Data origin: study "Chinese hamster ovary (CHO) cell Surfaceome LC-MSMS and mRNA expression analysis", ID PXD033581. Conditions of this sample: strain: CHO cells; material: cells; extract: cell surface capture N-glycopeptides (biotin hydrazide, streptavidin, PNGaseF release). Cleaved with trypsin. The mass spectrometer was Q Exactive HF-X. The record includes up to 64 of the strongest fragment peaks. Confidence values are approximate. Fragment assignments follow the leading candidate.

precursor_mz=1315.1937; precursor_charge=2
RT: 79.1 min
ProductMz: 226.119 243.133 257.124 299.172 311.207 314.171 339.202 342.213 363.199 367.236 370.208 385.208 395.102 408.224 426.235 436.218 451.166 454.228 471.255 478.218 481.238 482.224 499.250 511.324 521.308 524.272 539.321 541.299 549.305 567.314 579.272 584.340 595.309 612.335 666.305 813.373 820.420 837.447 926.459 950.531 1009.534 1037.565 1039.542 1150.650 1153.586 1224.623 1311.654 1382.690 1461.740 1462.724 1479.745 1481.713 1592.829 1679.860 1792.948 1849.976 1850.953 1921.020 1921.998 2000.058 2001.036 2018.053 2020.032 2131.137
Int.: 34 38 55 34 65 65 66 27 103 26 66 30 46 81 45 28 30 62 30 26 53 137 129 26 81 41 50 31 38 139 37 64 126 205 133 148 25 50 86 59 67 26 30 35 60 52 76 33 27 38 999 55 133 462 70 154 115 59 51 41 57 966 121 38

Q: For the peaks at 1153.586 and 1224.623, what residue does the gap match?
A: The gap comes to 71.037. The residue that fits is alanine (A), residue mass 71.037.

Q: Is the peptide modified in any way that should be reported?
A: Yes, list deamidation on N23.

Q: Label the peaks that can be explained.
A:
ion	m/z
y3 +STR	363.199
y5 +TN[Deamidated]	579.272
y6 +S	666.305
y7 +F	813.373
y8 +L	926.459
y9 +L	1039.542
y10 +N	1153.586
y11 +A	1224.623
y12 +S	1311.654
y13 +A	1382.690
y14 +P	1479.745
y15 +L	1592.829
y16 +S	1679.860
y17 +I	1792.948
y18 +G	1849.976
y20 +PA	2018.053
y20^2	1009.534
y21 +L	2131.137
b2 +LE	243.133
b3 +A	314.171
b4 +A	385.208
b5 +N	499.250
b6 +L	612.335
b9 +PAG	837.447
b10 +I	950.531
b11 +S	1037.565
b12 +L	1150.650
y14-H2O	1461.740
y14-NH3	1462.724
y20-H2O	2000.058
y20-NH3	2001.036
b5-H2O	481.238
b5-NH3	482.224
b6-NH3	595.309
b9-NH3	820.420
a5	471.255
a6	584.340
internal PAG	226.119
internal AAN	257.124
internal ANL	299.172
internal LPAG	339.202
internal AANL	370.208
internal PAGIS	426.235
internal PAGISL	539.321

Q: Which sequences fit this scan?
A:
  LEAANLPAGISLPASANLLFSTN[Deamidated]STR 98%